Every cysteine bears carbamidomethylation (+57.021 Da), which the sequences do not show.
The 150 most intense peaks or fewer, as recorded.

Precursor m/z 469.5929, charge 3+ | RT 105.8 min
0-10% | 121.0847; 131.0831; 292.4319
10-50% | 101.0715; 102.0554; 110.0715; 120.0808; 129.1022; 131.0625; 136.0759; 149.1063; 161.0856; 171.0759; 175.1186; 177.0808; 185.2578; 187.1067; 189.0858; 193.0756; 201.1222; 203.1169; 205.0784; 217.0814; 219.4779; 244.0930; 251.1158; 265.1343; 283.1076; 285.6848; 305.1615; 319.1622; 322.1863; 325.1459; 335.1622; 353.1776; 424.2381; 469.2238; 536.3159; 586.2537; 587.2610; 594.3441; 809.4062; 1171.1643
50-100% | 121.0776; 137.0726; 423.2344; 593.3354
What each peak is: 175.1186 -> y1+, 322.1863 -> y2+, 423.2344 -> y3+, 536.3159 -> y4+, 593.3354 -> y5+, 809.4062 -> y7+, 305.1615 -> y2-NH3+, 203.1169 -> y3-H2O++, 102.0554 -> immonium E, 120.0808 -> immonium F, 424.2381 -> y3+ isotope, 594.3441 -> y5+ isotope
Putative IDs:
1. IKNEIDTGLTFR, 0.98
Molecular formula: C62H103N17O20; Theoretical neutral mass: 1405.7565 Da; Matched intensity: 30%; Cleavages seen: 6 of 11; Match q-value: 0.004; Species: Physcomitrium patens; Measured neutral mass: 1405.757 Da; Residues whose order the peaks leave open: I1-I5, D6-T7

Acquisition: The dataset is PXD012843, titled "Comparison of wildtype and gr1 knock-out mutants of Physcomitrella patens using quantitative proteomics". Material from Physcomitrium patens was analysed. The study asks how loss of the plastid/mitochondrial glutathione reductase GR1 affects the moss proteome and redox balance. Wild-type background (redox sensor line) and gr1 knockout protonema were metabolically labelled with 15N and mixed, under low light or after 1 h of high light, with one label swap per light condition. Sample conditions: material: protonema; treatment: low light; mixed genotypes: wild type background (plastid roGFP2 sensor line) and gr1 knockout. Digestion protease: trypsin. Instrument used: Q Exactive. Fragmentation used: HCD.